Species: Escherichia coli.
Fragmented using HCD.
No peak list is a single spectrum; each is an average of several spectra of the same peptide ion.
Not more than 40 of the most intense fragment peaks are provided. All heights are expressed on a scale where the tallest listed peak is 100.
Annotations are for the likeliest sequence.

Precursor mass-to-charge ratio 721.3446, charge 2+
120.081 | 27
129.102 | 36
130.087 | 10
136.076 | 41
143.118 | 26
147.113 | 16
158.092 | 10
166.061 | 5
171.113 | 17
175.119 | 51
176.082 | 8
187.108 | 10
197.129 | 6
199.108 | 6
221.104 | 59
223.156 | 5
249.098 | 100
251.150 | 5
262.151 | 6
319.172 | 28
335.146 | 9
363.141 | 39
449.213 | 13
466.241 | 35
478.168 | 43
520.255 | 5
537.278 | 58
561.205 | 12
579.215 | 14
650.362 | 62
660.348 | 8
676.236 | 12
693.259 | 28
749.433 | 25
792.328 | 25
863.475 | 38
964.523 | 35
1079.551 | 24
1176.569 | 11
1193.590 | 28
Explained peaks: y1 +R 175.119 | y2 +S 262.151 | y3 +G 319.172 | y4 +F 466.241 | y5 +A 537.278 | y6 +L 650.362 | y7 +V 749.433 | y8 +N 863.475 | y9 +T 964.523 | y10 +D 1079.551 | y11 +N 1193.590 | b2 +Q[Gln->pyro-Glu]H 249.098 | b3 +N 363.141 | b4 +D 478.168 | b5 +T 579.215 | b6 +N 693.259 | b7 +V 792.328 | y1-NH3 158.092 | y4-NH3 449.213 | y5-NH3 520.255 | y11-NH3 1176.569 | b5-H2O 561.205 | b6-NH3 676.236 | a2 221.104 | a3 335.146 | F immonium 120.081
Sequence: Q[Gln->pyro-Glu]HNDTNVLAFGSR
Match confidence: firm, 99%
Share of listed intensity explained: 80%; Protein's organism: Escherichia coli; Stretches of unproven order: Q1-H2